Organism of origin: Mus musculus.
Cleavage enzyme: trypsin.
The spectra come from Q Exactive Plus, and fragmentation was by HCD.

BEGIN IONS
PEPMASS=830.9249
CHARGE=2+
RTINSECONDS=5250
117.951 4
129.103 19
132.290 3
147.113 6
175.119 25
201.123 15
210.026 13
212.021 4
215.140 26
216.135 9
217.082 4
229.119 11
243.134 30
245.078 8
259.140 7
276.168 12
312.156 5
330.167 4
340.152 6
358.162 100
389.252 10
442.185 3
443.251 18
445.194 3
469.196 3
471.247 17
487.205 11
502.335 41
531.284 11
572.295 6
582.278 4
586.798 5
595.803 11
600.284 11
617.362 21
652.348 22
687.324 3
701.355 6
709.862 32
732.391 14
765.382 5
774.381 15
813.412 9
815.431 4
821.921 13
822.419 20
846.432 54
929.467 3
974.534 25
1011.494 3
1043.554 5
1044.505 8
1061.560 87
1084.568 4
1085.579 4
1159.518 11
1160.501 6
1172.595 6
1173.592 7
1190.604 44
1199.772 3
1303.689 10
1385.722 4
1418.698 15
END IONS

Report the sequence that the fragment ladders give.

Precursor: m/z 830.9249; charge: 2+; neutral mass: 1659.835 Da.

y series, read from the C-terminus, beginning at water plus a proton (19.018):
y1 175.119: +156.101 = R
y2 276.168: +101.049 = T
y3 389.252: +113.084 = L/I
y4 502.335: +113.083 = L/I
y5 617.362: +115.027 = D
y6 732.391: +115.029 = D
y7 846.432: +114.041 = N
y8 974.534: +128.102 = K
y9 1061.560: +87.026 = S
y10 1190.604: +129.044 = E
y11 1303.689: +113.085 = L/I
Intact peptide (MH+) less the final y ion: 357.15 = a stretch that the mass alone does not identify

Starting from a proton (1.007), the b series reads from the N-terminus:
b2 243.134: +242.127 = a mass that would fit E + L/I, or K + N
b3 358.162: +115.028 = D
b4 471.247: +113.085 = L/I
b5 600.284: +129.037 = E
b6 687.324: +87.040 = S
b8 929.467: +242.143 = a mass that would fit E + L/I, or K + N
b10 1159.518: +230.051 = a mass that would fit D + D

Putting the steps together: <242.127>DLESKNDDLLTR. This is not a full sequence. I and L are not distinguished.

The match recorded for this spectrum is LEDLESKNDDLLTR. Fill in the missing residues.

LE weighs 242.127, for the gap of 242.127.
Its calculated mass is 1659.832 Da, and the precursor gives 1659.835.

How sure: 0.99
Assigned peaks:
- b3, 358.16
- y9, 1061.56
- y7, 846.43
- y10, 1190.60
- y4, 502.34
- y12^2, 709.86
- b2, 243.13
- a2, 215.14
- y8, 974.53
- y1, 175.12
- y11^2, 652.35
- y5, 617.36
- p-17^2, 822.42
- a4, 443.25
- b4, 471.25
- y13^2, 774.38
- int DL-28, 201.12
- y6, 732.39
- p-18^2, 821.92
- y2, 276.17
- y9^2, 531.28
- int DL, 229.12
- b5, 600.28
- y10^2, 595.80
- int EDLE, 487.21
- b10, 1159.52
- y3, 389.25
- y11, 1303.69
- int SK, 216.14
- int ED, 245.08
- y10-18 13C, 1173.59
- y2-17, 259.14
- y12-17^2, 701.36
- a5, 572.30
- y10-18, 1172.60
- b3-18, 340.15
- y10-18^2, 586.80
- y13-18^2, 765.38
- y9-18, 1043.55
- a3, 330.17
- b5-18, 582.28
- int ES, 217.08
- b6, 687.32
- b8, 929.47
- int DLES, 445.19